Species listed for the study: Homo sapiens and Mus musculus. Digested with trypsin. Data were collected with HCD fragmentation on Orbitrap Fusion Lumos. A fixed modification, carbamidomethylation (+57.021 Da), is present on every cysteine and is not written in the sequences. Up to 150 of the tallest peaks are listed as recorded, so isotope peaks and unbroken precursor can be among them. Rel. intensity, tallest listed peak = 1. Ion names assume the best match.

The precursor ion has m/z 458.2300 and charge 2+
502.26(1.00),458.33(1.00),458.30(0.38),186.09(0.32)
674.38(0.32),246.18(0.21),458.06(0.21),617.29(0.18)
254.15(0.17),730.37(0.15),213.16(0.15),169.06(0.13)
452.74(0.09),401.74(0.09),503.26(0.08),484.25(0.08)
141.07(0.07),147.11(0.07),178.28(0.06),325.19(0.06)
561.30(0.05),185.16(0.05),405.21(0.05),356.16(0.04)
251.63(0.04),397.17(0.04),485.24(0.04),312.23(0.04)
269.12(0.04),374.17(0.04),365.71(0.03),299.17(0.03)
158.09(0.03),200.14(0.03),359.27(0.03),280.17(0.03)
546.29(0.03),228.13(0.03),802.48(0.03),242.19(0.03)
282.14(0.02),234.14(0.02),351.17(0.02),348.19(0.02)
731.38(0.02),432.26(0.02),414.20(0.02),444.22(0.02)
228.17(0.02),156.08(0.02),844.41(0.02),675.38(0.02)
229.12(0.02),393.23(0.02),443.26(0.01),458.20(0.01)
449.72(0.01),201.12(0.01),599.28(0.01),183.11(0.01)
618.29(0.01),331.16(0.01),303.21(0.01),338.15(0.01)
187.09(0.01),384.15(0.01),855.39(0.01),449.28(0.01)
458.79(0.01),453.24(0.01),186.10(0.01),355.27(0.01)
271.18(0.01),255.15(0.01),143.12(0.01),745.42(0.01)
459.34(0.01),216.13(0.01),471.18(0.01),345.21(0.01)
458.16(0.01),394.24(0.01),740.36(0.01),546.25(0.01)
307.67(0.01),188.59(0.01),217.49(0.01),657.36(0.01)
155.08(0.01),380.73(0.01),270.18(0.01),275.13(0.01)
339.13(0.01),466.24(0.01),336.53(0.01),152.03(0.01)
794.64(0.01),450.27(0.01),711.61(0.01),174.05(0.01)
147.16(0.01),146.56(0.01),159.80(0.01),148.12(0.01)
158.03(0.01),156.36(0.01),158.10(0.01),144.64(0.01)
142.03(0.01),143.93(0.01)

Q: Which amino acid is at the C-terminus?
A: That is lysine (K).

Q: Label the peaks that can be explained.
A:
| m/z | ion |
|---|---|
| 147.11 | y1 |
| 148.12 | y1 13C |
| 155.08 | internal-PG |
| 158.09 | a2 |
| 169.06 | b2-NH3 |
| 186.09 | b2 |
| 187.09 | b2 13C |
| 200.14 | internal-NL-CO |
| 201.12 | internal-LD-CO |
| 216.13 | y2-H2O |
| 228.13 | internal-NL |
| 229.12 | internal-LD |
| 234.14 | y2 |
| 251.63 | y5(2+) |
| 269.12 | internal-PGN |
| 271.18 | a3 |
| 282.14 | b3-NH3 |
| 299.17 | b3 |
| 331.16 | y3-NH3 |
| 348.19 | y3 |
| 356.16 | internal-PGNS |
| 384.15 | internal-DPGN |
| 397.17 | b4-NH3 |
| 405.21 | y4 |
| 414.20 | b4 |
| 449.72 | prec-NH3(2+) |
| 484.25 | y5-H2O |
| 485.24 | y5-NH3 |
| 502.26 | y5 |
| 503.26 | y5 13C |
| 599.28 | y6-H2O |
| 617.29 | y6 |
| 618.29 | y6 13C |
| 730.37 | y7 |
| 731.38 | y7 13C |
| 844.41 | y8 |

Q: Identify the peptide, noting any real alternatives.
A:
* ANLDPGNSK - very high, 99%

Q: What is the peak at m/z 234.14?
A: m/z: 234.14 | Ion: y2 | Description: the last 2 residues (SK), charge 1+